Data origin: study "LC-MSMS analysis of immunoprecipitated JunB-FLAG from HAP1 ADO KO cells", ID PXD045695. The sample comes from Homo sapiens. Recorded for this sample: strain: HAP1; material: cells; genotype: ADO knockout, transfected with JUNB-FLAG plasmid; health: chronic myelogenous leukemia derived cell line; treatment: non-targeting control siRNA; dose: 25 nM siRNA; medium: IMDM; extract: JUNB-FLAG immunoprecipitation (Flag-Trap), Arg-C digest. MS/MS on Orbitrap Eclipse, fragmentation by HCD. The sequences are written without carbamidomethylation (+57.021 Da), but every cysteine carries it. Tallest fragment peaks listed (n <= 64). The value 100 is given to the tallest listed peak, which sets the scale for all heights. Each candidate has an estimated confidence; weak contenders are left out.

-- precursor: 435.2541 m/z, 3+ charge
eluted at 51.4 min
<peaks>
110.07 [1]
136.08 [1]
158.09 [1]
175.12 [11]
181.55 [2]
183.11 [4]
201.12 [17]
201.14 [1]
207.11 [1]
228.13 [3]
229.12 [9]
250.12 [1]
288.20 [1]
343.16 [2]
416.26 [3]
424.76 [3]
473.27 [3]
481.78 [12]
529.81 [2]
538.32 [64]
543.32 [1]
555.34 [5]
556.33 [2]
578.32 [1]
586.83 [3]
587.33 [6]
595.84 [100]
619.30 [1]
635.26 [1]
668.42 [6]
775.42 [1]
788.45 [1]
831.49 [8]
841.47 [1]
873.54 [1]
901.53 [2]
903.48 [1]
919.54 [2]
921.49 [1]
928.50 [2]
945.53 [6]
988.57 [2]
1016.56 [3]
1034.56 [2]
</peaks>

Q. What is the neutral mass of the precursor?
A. Mass (neutral) 1302.740 Da, computed as (m/z − 1.00728) × 3.

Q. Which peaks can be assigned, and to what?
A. y1 175.12 | y2 288.20 | y3 416.26 | y6 2+ 424.76 | y7 2+ 481.78 | y8 2+ 538.32 | y9 2+ 595.84 | b2 229.12 | b8 1016.56 | y1-NH3 158.09 | y4-NH3 555.34 | y5-NH3 668.42 | y6-NH3 831.49 | y7-NH3 945.53 | y7-NH3 2+ 473.27 | y8-NH3 2+ 529.81 | y9-H2O 2+ 586.83 | y9-NH3 2+ 587.33 | a2 201.12 | int LN 228.13 | int DLN 343.16 | immonium Y 136.08

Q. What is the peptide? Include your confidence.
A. IDLNYLRQLR (99%)

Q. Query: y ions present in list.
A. y1, y2, y3, y6, y7, y8 and y9.